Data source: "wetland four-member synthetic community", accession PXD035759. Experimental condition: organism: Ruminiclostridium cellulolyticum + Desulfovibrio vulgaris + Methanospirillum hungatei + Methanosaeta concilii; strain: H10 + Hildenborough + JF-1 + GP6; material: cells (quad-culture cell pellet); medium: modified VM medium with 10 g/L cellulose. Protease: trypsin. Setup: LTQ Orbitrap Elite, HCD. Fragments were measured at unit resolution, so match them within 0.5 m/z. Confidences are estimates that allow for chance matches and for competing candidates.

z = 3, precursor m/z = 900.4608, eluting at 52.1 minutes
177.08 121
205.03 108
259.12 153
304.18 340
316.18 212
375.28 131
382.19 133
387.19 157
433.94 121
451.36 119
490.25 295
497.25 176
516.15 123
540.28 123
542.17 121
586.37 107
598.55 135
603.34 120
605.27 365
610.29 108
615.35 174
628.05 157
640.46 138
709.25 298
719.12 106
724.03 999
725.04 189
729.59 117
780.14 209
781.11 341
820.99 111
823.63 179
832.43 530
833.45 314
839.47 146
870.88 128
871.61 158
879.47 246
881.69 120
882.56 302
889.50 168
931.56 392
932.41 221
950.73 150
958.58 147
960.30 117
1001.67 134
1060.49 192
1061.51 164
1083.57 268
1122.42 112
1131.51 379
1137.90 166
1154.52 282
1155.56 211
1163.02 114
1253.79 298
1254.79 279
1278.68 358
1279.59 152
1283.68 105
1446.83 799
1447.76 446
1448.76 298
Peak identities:
490.25,y4+
605.27,y5+
832.43,y7+
931.56,y8+
1060.49,y9+
1131.51,y10+
1278.68,y11+
1446.83,y13+
724.03,y13++
1163.02,y22++
205.03,b2+
375.28,b4+
586.37,b6+
1083.57,b11+
1253.79,b13+
177.08,a2+
615.35,a7+
304.18,y2+ or b3+
833.45,y7+ iso1
932.41,y8+ iso1
1061.51,y9+ iso1
1254.79,b13+ iso1
1279.59,y11+ iso1
1447.76,y13+ iso1
Peptide: GFVAPNGIDLVAVPAFAEVNIDGEER
ID confidence: confident
Mods: none | Elemental formula: C121H187N31O39 | Calculated monoisotopic mass: 2698.3602 Da | Error: +0.1 ppm | Matched intensity: 53% | Bonds covered: 12 of 25 | Protein's organism: Ruminiclostridium cellulolyticum